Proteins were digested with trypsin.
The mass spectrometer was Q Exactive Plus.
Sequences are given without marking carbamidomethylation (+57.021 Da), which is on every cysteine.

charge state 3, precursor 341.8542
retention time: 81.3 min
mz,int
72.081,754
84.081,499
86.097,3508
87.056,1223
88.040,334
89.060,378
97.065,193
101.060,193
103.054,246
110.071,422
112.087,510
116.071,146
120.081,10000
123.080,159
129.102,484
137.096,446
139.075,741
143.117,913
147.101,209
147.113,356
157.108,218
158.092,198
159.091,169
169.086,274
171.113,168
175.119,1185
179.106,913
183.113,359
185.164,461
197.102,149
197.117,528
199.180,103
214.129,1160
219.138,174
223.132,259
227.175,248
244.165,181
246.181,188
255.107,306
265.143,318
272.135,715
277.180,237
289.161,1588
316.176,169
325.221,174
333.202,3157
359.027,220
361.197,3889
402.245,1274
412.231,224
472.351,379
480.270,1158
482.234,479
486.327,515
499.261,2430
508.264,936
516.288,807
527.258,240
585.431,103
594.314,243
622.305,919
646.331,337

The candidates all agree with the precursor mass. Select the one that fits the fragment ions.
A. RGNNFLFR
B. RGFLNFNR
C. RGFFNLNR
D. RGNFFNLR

RGFFNLNR, listed as C. Number of matched b and y ions: 2 for A, 4 for B, 8 for C and 4 for D.

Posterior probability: 0.99
Annotation:
120.08: immonium F
361.20: b(3)
86.10: immonium L/I
333.20: a(3)
499.26: y(4)-NH3
289.16: y(2)
402.25: y(3)
87.06: immonium N
175.12: y(1)
214.13: b(2)
480.27: a(4)
508.26: b(4)
622.31: b(5)
516.29: y(4)
272.14: y(2)-NH3
112.09: immonium R-NH3
646.33: y(5)-NH3
594.31: a(5)
157.11: y(1)-H2O
158.09: y(1)-NH3
197.10: b(2)-NH3